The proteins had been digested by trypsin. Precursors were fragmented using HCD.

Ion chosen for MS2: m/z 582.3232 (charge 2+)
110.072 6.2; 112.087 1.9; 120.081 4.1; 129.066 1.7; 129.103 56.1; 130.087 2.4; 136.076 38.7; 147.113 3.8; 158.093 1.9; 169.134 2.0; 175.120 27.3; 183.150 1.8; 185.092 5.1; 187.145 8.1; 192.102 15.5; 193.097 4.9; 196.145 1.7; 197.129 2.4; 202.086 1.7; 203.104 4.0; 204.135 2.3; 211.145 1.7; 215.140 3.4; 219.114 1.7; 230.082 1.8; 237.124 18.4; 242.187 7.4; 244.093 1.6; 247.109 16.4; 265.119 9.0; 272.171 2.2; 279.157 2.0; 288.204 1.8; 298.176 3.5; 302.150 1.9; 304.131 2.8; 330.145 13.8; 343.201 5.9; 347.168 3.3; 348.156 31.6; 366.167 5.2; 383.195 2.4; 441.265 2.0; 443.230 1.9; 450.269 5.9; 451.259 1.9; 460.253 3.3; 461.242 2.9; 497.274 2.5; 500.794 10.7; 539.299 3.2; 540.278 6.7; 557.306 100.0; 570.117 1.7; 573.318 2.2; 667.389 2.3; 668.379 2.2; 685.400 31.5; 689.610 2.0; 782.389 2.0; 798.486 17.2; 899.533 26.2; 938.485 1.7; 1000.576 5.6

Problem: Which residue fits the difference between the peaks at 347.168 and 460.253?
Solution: Delta = 113.085; match: leucine or isoleucine (L/I) (residue mass 113.084).

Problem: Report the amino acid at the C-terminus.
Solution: That is arginine (R).

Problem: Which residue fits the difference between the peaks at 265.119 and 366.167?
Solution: Gap of 101.048 observed, consistent with residue mass 101.048 for threonine (T).

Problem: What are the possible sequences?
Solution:
1) YTTLKPLGDR (confidence 99%)

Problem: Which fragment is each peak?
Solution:
y1: 175.12
y3: 347.17
y4: 460.25
y5: 557.31
y5^2: 279.16
y6: 685.40
y6^2: 343.20
y7: 798.49
y8: 899.53
y8^2: 450.27
y9: 1000.58
y9^2: 500.79
b2: 265.12
b3: 366.17
y1-NH3: 158.09
y3-NH3: 330.15
y4-NH3: 443.23
y5-H2O: 539.30
y5-NH3: 540.28
y6-H2O: 667.39
y6-NH3: 668.38
y8-H2O^2: 441.27
b2-H2O: 247.11
b3-H2O: 348.16
b4-H2O: 461.24
a2: 237.12
precursor-H2O^2: 573.32
PL-CO internal: 183.15
TT-H2O internal: 185.09
TL-CO internal: 187.15
TL-H2O internal: 197.13
TT internal: 203.10
PL internal: 211.15
TL internal: 215.14
LK internal: 242.19
PLGD internal: 383.20
imm. R-NH3: 112.09
imm. Y: 136.08

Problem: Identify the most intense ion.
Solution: Ion: y5. m/z: 557.306. Corresponds to the last 5 residues (PLGDR), charge 1+.

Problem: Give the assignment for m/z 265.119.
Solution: Peak at m/z 265.119, assigned b2: the first 2 residues (YT), charge 1+.

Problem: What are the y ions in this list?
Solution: y1, y3, y4, y5, y6, y7, y8 and y9.

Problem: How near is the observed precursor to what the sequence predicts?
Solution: Expected m/z 582.3246; deviation -2.4 ppm.